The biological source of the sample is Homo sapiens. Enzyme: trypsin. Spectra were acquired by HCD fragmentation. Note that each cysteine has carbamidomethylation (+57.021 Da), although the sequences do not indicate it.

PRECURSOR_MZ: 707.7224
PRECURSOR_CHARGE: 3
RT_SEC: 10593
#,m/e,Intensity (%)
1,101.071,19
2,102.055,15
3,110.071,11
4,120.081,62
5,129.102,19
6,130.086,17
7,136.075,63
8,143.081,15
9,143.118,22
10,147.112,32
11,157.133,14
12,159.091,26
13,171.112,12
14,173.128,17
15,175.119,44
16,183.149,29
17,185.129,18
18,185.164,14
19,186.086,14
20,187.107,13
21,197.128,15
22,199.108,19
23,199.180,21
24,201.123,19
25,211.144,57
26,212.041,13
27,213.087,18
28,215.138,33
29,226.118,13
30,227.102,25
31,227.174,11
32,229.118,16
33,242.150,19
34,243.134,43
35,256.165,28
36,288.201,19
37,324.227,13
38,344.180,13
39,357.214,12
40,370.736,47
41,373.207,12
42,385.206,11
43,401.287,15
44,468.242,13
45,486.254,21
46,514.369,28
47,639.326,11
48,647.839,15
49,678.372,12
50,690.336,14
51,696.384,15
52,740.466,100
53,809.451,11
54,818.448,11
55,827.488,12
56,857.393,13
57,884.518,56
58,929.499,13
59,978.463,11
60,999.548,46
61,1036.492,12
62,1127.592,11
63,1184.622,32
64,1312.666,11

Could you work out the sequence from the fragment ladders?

Taking the precursor at m/z 707.7224 with its charge of 3+, we get a neutral mass of 2120.145 Da.

y ions: C-terminus first, starting mass water plus a proton (19.018):
y1 175.119: +156.101 = R
y2 288.201: +113.082 = L/I
y3 401.287: +113.086 = L/I
y4 514.369: +113.082 = L/I
y6 740.466: +226.097 = a gap (could be E + P, in either order)
y7 827.488: +87.022 = S
y8 884.518: +57.030 = G
y9 999.548: +115.030 = D
y10 1127.592: +128.044 = Q
y11 1184.622: +57.030 = G
y12 1312.666: +128.044 = Q
Remainder from the last y ion to MH+: 808.49 = an open gap

We read the b series from the N-terminus, starting from a proton (1.007):
b2 143.081: +142.074 = a gap consistent with A + A
b3 256.165: +113.084 = L/I
b4 385.206: +129.041 = E
b5 486.254: +101.048 = T
b7 696.384: +210.130 = a gap (could be L/I + P, in either order)

Joining the ladders at b 696.384 and y 1312.666: 113.11 = L/I

Putting the steps together: (142.074 Da)LET(210.130 Da)LQGQDGS(226.097 Da)LLLR. This is not a full sequence. Each L may be isoleucine.

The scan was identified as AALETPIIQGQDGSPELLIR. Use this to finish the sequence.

- AA: calculated 142.074, observed 142.074
- PI: calculated 210.137, observed 210.130
- PE: calculated 226.095, observed 226.097
Total: 2120.148 Da calculated, 2120.145 Da from the precursor.

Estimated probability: 99%
Assigned peaks:
y_1 +R 175.119
y_2 +I 288.201
y_3 +L 401.287
y_4 +L 514.369
y_6 +PE 740.466
y_6²⁺ 370.736
y_7 +S 827.488
y_8 +G 884.518
y_9 +D 999.548
y_10 +Q 1127.592
y_11 +G 1184.622
y_12 +Q 1312.666
y_15²⁺ +PII 818.448
b_2 +AA 143.081
b_3 +L 256.165
b_4 +E 385.206
b_5 +T 486.254
b_7 +PI 696.384
y_12-H2O²⁺ 647.839
y_15-H2O²⁺ 809.451
b_5-H2O 468.242
b_7-H2O 678.372
a_4 357.214
PII internal 324.227
LET internal 344.180
Q immonium 101.071
E immonium 102.055